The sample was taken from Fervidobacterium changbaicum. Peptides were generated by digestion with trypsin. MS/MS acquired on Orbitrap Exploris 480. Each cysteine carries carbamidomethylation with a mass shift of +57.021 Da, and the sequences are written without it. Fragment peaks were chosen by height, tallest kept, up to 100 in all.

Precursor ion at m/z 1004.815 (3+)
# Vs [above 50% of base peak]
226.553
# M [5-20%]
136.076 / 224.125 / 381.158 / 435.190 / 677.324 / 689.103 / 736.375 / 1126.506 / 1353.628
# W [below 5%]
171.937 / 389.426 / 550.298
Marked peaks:
| m/z | ion |
|---|---|
| 136.076 | immonium Y |
| 677.324 | b12²⁺ |
| 736.375 | y6 |
| 1126.506 | y10 |
| 1353.628 | b12 |
Sequence: NLVEIM(ox)ASHENVYVATVSTSDPVDFMK
How sure: weak
Precursor neutral mass: 3011.423 Da